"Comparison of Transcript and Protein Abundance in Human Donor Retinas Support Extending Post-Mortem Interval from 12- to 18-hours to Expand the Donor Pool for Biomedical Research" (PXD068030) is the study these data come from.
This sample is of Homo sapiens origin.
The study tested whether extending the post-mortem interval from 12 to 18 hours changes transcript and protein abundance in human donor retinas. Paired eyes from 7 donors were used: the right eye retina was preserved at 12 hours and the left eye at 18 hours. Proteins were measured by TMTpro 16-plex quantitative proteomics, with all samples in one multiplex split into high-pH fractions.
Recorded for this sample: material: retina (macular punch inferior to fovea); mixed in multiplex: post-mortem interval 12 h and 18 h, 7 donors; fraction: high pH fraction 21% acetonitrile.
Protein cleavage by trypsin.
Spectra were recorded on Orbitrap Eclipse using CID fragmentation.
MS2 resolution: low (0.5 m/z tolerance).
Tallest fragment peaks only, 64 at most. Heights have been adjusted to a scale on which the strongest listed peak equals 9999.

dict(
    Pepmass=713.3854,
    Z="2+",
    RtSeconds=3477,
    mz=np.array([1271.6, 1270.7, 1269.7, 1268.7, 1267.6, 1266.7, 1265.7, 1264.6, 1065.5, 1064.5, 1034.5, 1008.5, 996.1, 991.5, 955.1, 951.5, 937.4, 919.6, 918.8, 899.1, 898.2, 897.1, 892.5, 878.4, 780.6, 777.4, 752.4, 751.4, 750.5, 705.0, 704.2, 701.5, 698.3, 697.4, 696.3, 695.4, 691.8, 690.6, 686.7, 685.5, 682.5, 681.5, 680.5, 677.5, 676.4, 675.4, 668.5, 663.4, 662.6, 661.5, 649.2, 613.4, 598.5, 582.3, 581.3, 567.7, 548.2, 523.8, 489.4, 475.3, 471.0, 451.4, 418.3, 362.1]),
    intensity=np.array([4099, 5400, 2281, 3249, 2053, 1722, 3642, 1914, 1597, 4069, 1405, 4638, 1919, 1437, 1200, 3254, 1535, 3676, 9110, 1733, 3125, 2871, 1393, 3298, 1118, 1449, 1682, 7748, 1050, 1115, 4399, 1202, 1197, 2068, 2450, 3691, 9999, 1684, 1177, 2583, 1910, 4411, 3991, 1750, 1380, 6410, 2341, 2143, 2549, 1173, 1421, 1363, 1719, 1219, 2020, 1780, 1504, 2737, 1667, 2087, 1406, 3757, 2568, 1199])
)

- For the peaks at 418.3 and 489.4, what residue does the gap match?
  The interval measures 71.1 and matches alanine (A), residue mass 71.0.

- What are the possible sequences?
  (+304.21)-LAADFENSVR, 95%

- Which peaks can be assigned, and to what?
  751.4: y6, 675.4: b4, 1008.5: y9, 704.2: p-H2O++, 951.5: b6, 418.3: b1, 475.3: y4, 752.4: y6 M+1, 489.4: b2, 937.4: y8, 991.5: y9-NH3, 676.4: b4 M+1

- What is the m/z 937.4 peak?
  The peak at m/z 937.4 is y8: the last 8 residues (ADFENSVR), charge 1+.

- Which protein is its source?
  Antiviral innate immune response effector IFIT1 (IFIT1, P09914), residues 466 to 475.

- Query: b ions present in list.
  b1, b2, b4 and b6.